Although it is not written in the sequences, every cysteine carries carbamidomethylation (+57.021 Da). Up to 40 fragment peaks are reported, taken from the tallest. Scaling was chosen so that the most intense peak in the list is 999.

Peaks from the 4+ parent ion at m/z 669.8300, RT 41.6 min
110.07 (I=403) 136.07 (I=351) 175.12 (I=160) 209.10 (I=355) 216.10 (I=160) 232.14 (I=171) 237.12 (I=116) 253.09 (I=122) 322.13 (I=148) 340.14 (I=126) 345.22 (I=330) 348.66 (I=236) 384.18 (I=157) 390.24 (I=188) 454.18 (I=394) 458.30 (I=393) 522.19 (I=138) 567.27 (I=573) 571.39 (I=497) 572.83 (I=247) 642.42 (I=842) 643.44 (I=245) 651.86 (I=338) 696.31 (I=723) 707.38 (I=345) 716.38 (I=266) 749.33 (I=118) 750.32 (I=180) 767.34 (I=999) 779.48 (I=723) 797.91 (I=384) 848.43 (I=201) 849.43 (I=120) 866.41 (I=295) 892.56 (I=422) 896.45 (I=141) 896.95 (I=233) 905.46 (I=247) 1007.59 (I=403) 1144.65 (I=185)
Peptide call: HAMNLEAVNTYEGTHDIHALILGR picked at isotope +1
Probability correct: 85%
Lower-ranked matches: HAMNLEAVN[Deamidated]TYEGTHDIHALILGR, probability 5%
Modifications: none
Molecular formula: C116H183N35O36S
Share of listed intensity explained: 95%
Cleavages seen: 21 of 23
Species: Homo sapiens
Measured neutral mass: 2675.291 Da (M+1 peak)
Stretches of unproven order: H1-A2, G13-T14
Identified fragments, assuming the first:
767.34,b7
642.42,y6
696.31,b6
779.48,y7
567.27,b5
571.39,y5
892.56,y8
110.07,immonium H
1007.59,y9
454.18,b4
458.30,y4
797.91,y14++
209.10,b2
136.07,immonium Y
707.38,y13-H2O++
651.86,y12++
345.22,y3
866.41,b8
716.38,y13++
572.83,y10++
905.46,y16++
348.66,b6++
896.95,y16-NH3++
848.43,y15++
390.24,y7++
1144.65,y10
750.32,b7-NH3
232.14,y2
216.10,NT internal
175.12,y1
384.18,b7++
322.13,b3-H2O
896.45,y16-H2O++
340.14,b3
253.09,HD internal
749.33,b7-H2O

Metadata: Source species: Homo sapiens. Proteolytic enzyme: trypsin. Fragmentation was carried out by HCD.